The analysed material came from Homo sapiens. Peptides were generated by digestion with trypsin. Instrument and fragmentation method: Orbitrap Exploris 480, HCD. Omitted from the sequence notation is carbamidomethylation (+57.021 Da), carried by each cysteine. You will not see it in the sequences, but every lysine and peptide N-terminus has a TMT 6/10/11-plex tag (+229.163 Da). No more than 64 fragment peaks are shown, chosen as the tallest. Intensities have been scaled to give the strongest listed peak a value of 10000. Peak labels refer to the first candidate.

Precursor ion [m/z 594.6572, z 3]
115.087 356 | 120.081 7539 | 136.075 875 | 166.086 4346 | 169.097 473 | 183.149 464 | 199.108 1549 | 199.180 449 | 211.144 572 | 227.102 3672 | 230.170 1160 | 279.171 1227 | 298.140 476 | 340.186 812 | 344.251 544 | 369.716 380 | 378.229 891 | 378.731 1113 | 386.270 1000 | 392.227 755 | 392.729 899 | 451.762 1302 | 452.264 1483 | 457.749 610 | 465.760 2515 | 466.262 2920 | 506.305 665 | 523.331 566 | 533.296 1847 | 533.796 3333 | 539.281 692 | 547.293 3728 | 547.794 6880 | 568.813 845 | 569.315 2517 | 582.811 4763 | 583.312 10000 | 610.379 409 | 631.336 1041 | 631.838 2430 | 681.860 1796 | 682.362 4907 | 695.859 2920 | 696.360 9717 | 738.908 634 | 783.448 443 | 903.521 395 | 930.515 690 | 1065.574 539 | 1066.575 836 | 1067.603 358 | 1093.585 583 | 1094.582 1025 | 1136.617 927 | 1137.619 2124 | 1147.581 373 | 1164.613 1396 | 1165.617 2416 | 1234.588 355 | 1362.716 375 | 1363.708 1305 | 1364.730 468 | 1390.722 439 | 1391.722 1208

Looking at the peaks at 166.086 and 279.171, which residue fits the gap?
The match is leucine or isoleucine (L/I): gap 113.085, residue mass 113.084.

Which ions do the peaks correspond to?
F immonium at 120.081, Y immonium at 136.075, y1 at 166.086, whole tag at 230.170, y2 at 279.171, int APE at 298.140, int PEL at 340.186, b1 at 386.270, b4(2+) at 392.227, b5(2+) at 465.760, b5(2+) isotope at 466.262, b2-17 at 506.305, b2 at 523.331, b6(2+) at 547.293, b7(2+) at 582.811, b8(2+) at 631.336, b9(2+) at 695.859, b4 at 783.448, b5 at 930.515, b6 at 1093.585, a7 at 1136.617, b7-17 at 1147.581, b7 at 1164.613, a9 at 1362.716, b9 at 1390.722

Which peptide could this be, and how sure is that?
RHPYFYAPELLF (very strong)

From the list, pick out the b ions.
b1, b2, b4, b5, b6, b7, b8 and b9.